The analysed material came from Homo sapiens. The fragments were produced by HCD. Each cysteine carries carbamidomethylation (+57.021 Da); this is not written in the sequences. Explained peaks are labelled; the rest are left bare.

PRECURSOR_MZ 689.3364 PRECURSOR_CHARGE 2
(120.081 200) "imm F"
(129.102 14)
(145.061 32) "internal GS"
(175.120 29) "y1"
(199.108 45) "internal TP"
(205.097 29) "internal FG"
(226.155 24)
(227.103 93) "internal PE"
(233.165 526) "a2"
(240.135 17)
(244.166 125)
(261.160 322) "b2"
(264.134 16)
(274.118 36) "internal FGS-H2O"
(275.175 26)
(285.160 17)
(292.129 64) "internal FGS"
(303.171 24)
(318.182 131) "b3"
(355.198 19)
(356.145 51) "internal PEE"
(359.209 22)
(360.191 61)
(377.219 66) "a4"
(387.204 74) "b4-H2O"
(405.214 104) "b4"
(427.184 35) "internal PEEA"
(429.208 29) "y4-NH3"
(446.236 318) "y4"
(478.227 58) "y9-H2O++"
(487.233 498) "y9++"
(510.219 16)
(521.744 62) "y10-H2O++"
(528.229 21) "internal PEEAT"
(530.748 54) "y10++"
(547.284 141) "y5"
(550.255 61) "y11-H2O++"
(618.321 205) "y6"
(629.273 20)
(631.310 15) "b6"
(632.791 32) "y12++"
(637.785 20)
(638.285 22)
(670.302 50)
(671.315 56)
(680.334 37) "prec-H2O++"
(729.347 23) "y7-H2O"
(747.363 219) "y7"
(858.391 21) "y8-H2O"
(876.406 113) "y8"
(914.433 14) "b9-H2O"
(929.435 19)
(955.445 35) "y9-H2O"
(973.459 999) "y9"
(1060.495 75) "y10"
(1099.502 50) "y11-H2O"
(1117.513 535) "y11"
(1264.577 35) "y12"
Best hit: LFGSPEEATPSSR (99%)
Mass error: +0.8 ppm
Protein: Jupiter microtubule associated homolog 2 (JPT2, Q9H910)
Position in protein: 27-39
Taxon: Homo sapiens
Order not fixed by the main ion series: P10-S12